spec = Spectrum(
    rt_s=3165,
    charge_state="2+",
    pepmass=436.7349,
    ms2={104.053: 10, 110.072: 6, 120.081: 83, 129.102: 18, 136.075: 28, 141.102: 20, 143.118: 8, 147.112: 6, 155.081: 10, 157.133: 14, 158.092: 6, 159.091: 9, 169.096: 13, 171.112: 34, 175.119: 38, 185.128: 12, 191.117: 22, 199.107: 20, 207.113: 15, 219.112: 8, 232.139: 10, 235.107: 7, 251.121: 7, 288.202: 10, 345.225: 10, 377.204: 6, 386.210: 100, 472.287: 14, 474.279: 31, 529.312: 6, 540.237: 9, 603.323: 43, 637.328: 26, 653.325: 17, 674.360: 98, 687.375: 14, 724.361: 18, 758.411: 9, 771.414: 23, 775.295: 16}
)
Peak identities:
internal-PA-CO	141.102
y1-NH3	158.092
imm(W)	159.091
internal-PA	169.096
a2	171.112
y1	175.119
b2	199.107
y2	288.202
y6-H2O++	377.204
y6++	386.210
y3	474.279
y4	603.323
y5	674.360
y6	771.414
Candidates:
#1 TPAEWLR (prob. 99%)
Modified residues: none
Calculated monoisotopic mass: 871.4552 Da
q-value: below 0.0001
Neutral mass: 871.455 Da
Residues whose order the peaks leave open: none

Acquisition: The sample was taken from Marchantia polymorpha. Sample details: run type: fraction series; material: thallus with rhizoids; pooled conditions: Tak-1, Tak-2, Mpfer-1, Mpmri-1; extract: strong cation exchange fractionation; fraction: SCX fraction 8. Enzyme used for proteolysis: trypsin. These are HCD spectra acquired on Q Exactive Plus.